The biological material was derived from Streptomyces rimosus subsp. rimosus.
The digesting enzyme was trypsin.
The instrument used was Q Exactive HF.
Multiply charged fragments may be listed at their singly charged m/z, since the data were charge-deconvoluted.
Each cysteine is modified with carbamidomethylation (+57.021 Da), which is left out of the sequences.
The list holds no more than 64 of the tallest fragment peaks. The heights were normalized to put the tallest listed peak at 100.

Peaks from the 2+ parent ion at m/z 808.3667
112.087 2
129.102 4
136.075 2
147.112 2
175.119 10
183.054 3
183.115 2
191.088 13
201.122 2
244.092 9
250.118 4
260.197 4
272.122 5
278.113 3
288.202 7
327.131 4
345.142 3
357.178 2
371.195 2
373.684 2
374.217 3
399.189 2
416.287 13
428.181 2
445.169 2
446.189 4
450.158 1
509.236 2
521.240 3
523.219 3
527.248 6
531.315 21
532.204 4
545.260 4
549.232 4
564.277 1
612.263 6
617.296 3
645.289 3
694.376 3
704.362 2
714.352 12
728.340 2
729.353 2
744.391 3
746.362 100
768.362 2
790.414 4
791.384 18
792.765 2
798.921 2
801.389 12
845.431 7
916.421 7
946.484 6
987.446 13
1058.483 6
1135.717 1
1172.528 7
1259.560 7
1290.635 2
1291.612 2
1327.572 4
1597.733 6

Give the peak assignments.
y1 at 175.119, y3 at 374.217, y5 at 617.296, y6 at 714.352, y7 at 801.389, y8 at 916.421, y9 at 987.446, y10 at 1058.483, y11 at 1172.528, y12 at 1259.560, b2 at 244.092, b3 at 357.178, y10-NH3^2 at 521.240, b6-NH3 at 612.263, int. AADS at 345.142, Imm-R-NH3 at 112.087

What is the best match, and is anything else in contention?
* QDLSNAADSPQDAQR 0.99